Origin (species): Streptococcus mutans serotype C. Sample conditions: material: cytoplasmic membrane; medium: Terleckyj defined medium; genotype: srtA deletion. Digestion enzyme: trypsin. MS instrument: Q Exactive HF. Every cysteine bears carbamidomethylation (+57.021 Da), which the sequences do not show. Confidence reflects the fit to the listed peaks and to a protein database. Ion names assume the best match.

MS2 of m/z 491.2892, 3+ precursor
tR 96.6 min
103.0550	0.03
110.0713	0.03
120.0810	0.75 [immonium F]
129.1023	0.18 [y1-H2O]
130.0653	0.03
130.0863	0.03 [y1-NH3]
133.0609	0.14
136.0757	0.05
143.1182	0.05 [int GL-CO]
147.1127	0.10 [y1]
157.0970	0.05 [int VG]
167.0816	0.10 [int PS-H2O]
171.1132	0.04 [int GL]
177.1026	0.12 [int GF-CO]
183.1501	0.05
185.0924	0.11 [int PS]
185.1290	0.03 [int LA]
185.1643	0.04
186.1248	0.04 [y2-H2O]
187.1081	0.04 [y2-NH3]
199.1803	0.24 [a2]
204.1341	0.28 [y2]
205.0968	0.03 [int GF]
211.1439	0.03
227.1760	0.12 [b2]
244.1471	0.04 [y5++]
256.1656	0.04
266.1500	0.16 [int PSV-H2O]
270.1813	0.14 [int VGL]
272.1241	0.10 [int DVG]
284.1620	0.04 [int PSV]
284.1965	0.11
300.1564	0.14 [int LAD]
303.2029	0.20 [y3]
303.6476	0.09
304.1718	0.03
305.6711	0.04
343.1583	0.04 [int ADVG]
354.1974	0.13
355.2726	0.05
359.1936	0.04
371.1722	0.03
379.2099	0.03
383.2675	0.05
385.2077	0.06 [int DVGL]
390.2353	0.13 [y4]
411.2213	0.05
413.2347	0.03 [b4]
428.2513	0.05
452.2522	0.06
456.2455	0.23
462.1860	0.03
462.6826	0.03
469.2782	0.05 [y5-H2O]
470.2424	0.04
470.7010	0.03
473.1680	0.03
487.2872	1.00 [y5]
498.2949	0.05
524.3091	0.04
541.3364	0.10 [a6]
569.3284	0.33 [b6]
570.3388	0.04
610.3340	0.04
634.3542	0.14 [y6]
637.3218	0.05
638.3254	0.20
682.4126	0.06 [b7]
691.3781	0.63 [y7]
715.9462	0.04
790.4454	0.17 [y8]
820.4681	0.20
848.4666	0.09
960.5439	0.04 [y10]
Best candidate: ILADVGLVGFPSVGK - 99%
Molecular formula: C69H114N16O19
Theoretical neutral mass: 1470.8446 Da
Precursor error: +0.8 ppm
Cleavages seen: 12 of 14
Taxon: Streptococcus mutans
Measured neutral mass: 1470.846 Da
Order taken from the database: A3-D4